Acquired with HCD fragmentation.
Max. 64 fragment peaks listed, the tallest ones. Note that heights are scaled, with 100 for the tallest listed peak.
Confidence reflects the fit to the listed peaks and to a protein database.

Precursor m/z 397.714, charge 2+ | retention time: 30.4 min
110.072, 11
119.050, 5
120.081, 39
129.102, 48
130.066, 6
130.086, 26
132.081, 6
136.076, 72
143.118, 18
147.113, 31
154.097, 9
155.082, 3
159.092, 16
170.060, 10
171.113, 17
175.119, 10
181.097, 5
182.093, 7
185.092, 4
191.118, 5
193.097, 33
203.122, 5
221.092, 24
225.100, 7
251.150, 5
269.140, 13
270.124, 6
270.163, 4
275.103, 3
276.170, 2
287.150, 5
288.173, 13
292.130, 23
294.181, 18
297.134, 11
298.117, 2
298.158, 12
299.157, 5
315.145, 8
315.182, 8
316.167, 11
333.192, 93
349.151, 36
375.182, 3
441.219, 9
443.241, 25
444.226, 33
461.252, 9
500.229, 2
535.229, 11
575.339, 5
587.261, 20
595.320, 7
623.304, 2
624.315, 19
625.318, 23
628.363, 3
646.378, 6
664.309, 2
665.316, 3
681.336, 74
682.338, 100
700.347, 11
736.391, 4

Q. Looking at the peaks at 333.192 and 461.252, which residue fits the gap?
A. The peaks are 128.060 apart, matching glutamine (Q) with residue mass 128.059.

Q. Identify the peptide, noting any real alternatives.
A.
1) LGYQWK: 99%

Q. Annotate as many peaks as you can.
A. y1-H2O 129.102; y1-NH3 130.086; immonium Y 136.076; a2 143.118; y1 147.113; immonium W 159.092; b2 171.113; y2-H2O 315.182; b3-H2O 316.167; y2 333.192; GYQ internal 349.151; y3-H2O 443.241; b4-H2O 444.226; y3 461.252; GYQW internal 535.229; y4 624.315; y5-NH3 664.309; y5 681.336

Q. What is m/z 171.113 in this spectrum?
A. The ion observed at m/z 171.113 is b2. It represents the first 2 residues (LG), charge 1+.

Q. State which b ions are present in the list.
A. b2.